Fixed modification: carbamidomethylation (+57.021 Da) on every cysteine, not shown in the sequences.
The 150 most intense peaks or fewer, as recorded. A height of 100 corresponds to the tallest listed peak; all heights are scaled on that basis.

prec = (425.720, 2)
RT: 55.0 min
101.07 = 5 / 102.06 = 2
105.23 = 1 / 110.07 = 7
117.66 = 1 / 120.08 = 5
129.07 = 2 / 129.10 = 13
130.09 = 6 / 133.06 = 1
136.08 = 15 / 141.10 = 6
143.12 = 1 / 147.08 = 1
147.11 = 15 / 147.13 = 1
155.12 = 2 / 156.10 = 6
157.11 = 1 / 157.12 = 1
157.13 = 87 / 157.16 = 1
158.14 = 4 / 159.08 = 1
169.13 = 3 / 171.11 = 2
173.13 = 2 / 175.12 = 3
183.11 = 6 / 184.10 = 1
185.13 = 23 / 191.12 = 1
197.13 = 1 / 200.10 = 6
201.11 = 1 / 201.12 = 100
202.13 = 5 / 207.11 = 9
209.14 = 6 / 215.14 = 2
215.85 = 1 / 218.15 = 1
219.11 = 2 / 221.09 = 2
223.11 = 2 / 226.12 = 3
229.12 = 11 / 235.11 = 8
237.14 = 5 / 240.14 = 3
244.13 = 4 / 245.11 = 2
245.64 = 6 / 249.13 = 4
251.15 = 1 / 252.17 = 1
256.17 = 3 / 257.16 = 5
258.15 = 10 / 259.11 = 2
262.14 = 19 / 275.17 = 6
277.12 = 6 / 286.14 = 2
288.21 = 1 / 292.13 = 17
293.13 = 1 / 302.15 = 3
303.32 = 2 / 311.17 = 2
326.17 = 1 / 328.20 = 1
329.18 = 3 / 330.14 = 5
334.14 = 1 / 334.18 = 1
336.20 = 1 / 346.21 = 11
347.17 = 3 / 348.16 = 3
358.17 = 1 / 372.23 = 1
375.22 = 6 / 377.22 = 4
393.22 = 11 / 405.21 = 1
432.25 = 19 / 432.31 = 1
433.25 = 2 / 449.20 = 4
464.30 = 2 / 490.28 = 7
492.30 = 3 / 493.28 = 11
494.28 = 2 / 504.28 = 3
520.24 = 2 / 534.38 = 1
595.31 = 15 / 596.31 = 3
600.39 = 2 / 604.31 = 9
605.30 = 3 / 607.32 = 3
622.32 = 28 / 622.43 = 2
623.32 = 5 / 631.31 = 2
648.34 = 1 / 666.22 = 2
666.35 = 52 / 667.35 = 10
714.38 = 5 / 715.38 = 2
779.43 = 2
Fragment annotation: imm(Q) 101.07, imm(E) 102.06, imm(F) 120.08, y1-H2O 129.10, y1-NH3 130.09, y1 147.11, a2 201.12, a2 13C 202.13, b2 229.12, y2-H2O 257.16, y2-NH3 258.15, y2 275.17, y3-H2O 328.20, y3-NH3 329.18, int(EFA-H2O) 330.14, y3 346.21, int(FAQ) 347.17, int(EFA) 348.16, y4 493.28, y4 13C 494.28, y5-H2O 604.31, y5 622.32, y5 13C 623.32
Sequence: DIEFAQK, almost certain, 98%
Modifications: none; Chemical formula: C38H59N9O13; Theoretical neutral mass: 849.4232 Da; Bond coverage: 5 of 6; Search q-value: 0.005; Observed mass: 849.425 Da

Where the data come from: The sample was digested using trypsin. Fragmentation by HCD.